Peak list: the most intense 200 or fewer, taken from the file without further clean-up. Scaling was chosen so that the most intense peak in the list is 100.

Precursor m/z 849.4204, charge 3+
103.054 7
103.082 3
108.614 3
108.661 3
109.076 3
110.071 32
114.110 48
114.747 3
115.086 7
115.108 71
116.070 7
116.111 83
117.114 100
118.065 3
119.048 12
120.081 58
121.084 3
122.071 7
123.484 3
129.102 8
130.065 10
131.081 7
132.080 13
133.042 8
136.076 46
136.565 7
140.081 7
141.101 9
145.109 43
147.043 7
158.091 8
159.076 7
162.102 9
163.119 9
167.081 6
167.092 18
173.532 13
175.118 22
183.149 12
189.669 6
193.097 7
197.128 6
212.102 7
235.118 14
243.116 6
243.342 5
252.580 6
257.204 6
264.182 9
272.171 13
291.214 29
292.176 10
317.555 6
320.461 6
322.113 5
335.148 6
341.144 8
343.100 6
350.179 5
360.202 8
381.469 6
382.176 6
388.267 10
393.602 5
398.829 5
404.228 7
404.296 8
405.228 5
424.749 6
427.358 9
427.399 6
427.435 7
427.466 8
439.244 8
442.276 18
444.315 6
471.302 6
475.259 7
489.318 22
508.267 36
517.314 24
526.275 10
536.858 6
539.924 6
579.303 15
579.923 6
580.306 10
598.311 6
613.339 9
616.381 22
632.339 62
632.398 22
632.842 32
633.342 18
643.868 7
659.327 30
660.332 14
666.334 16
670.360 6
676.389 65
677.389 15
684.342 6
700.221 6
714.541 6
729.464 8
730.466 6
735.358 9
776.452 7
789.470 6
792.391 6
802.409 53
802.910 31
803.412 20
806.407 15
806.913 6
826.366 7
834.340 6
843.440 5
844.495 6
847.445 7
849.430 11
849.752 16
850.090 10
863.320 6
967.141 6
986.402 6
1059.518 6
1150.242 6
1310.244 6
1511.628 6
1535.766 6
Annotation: y1 +R at 175.118, y2 +C(cam) at 335.148, y5 +PNL at 659.327, y9^2 at 632.339, y13^2 at 802.409, b1 +(itraq4)-F at 292.176, b2 +F at 439.244, b3 +S at 526.275, b5 +AS at 684.342, y1-NH3 at 158.091, b3-H2O at 508.267, b4-H2O at 579.303, b5-H2O at 666.334, b6-H2O at 826.366, a1 at 264.182, internal-PGAD at 341.144, internal-PGADK(itraq4) at 613.339, internal-PGADK(itraq4)G at 670.360, imm(F) at 120.081, imm(C(cam)) at 133.042, cleaved tag at 145.109, tag reporter at 114.110, tag reporter at 115.108, tag reporter at 116.111, tag reporter at 117.114, imm(F) 13C at 121.084, b4-H2O 13C at 580.306, y9^2 13C at 632.842, y9^2 13C2 at 633.342, y5 13C at 660.332, y13^2 13C at 802.910, y13^2 13C2 at 803.412
Putative peptide: (itraq4)-FFSASC(cam)VPGADK(itraq4)GQFPNLC(cam)R
Estimated confidence: near certain
Elemental formula: C107[13C]6H172N30[15N]2O31S2
Calculated mass: 2545.2450 Da
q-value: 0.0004
Species: Homo sapiens
Order not fixed by the main ion series: A4-S5, C6-V7, P8-D11, K12-F15, P16-L18

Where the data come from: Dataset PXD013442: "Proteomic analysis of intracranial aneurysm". The sample originates from Homo sapiens. Recorded for this sample: material: brain vessel tissue; groups in itraq mix: control and three intracranial aneurysm subgroups (pooled). Cleaved with trypsin. Mass spectrometer LTQ Orbitrap, fragmentation HCD.